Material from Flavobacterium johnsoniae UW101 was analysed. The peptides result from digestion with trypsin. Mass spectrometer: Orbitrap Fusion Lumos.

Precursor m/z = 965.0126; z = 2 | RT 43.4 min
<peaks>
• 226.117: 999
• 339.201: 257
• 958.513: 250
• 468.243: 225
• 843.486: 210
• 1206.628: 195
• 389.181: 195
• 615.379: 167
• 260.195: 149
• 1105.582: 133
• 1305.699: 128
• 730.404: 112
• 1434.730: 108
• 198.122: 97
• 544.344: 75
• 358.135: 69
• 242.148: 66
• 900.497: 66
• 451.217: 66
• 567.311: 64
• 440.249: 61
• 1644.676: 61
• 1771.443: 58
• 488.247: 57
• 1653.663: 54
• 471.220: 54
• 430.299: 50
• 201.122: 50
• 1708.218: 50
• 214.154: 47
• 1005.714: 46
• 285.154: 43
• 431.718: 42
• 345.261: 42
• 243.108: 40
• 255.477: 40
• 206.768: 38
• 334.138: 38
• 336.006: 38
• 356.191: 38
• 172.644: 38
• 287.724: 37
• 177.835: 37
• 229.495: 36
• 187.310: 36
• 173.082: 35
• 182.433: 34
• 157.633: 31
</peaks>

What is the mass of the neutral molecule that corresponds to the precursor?
Computed: 1928.011 Da. Method: (m/z − 1.00728) × 2.

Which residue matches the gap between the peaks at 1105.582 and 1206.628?
The observed gap, 101.046, agrees with the residue mass of threonine (T), 101.048.

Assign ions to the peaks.
y2 = 260.20, y4 = 430.30, y5 = 544.34, y6 = 615.38, y7 = 730.40, y8 = 843.49, y9 = 958.51, y10 = 1105.58, y11 = 1206.63, y12 = 1305.70, y13 = 1434.73, int. ANG = 243.11, int. NGI = 285.15, int. PQI = 339.20, int. ANGI = 356.19, int. DANG = 358.14, int. PQIE = 468.24, int. PQIEV = 567.31

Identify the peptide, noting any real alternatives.
* GVPQIEVTFDIDANGIIK	98%

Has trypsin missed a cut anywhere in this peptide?
The peptide contains none.

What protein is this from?
Chaperone protein DnaK (dnaK, A5FGL1), residues 462 to 479.

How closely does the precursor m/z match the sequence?
The computed m/z is 965.0200; the error is therefore -7.7 ppm.